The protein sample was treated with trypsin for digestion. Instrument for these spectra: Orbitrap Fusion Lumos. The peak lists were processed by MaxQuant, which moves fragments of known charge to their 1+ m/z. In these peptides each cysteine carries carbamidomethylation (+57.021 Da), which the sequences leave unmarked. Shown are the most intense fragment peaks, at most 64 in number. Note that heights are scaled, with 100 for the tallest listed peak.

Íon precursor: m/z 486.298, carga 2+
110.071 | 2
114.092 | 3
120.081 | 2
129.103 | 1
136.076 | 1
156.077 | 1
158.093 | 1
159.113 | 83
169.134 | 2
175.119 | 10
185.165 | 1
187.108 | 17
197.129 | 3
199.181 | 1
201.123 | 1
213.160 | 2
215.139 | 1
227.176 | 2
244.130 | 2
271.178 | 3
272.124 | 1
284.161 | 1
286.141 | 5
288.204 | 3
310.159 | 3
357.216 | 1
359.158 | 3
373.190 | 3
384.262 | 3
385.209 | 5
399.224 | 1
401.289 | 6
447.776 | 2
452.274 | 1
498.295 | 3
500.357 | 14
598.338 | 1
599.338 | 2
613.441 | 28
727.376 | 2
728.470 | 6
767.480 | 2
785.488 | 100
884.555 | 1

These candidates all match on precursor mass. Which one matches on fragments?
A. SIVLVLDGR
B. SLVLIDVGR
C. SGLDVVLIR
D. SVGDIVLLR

D

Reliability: near certain, 99%
Fragment assignments: 158.09 = y_1-NH3, 159.11 = a_2, 175.12 = y_1, 185.17 = int(IV-CO), 187.11 = b_2, 199.18 = int(LL-CO), 213.16 = int(IV), 227.18 = int(LL), 244.13 = b_3, 271.18 = y_2-NH3, 272.12 = int(VGD), 286.14 = int(GDI), 288.20 = y_2, 359.16 = b_4, 384.26 = y_3-NH3, 385.21 = int(VGDI), 401.29 = y_3, 500.36 = y_4, 613.44 = y_5, 728.47 = y_6, 767.48 = y_7-H2O, 785.49 = y_7, 884.56 = y_8